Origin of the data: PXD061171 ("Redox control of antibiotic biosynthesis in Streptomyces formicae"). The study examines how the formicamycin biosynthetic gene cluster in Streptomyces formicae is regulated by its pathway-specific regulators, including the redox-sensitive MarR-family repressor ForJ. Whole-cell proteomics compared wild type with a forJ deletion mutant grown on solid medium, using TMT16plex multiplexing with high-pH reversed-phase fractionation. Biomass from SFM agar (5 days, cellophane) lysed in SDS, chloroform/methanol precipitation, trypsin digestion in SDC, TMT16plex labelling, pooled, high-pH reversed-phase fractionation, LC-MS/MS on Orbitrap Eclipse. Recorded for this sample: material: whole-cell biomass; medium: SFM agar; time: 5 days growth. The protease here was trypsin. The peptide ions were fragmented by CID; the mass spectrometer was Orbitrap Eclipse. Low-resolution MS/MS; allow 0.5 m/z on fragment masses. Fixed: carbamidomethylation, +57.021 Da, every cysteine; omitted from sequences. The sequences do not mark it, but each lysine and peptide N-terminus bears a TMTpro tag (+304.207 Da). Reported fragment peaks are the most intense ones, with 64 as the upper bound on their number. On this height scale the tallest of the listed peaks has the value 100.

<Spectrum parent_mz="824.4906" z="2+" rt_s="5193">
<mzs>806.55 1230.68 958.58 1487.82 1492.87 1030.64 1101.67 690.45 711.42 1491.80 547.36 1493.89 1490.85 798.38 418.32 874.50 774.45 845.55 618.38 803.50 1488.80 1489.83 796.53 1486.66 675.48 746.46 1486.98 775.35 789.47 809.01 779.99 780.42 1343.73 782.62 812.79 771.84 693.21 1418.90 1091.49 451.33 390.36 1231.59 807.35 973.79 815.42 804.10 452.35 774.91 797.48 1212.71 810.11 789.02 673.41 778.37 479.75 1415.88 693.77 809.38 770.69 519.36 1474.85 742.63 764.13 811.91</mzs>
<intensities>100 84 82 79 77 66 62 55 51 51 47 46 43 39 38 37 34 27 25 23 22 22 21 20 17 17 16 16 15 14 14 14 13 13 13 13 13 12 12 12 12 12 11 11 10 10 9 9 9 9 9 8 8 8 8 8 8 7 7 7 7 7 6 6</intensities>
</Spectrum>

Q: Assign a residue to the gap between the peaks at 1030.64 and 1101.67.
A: The gap is 71.03, which matches alanine (A), residue mass 71.04.

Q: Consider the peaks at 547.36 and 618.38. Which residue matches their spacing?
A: Here the gap is 71.02, a match for alanine (A) with its residue mass of 71.04.

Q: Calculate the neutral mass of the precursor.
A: Applying (m/z − 1.00728) × 2 yields 1646.967 Da.

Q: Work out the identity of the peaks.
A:
y6	690.45
y7	803.50
y8	874.50
y10	1030.64
y11	1101.67
y12	1230.68
b1	418.32
b2	547.36
b3	618.38
b4	675.48
b5	774.45
b6	845.55
b7	958.58
y6-17	673.41
y12-18	1212.71
a1	390.36
a2	519.36
a5	746.46
prec-18^2	815.42
y12 M+1	1231.59

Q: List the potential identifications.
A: LEAGVALPALYAR (confidence 0.99)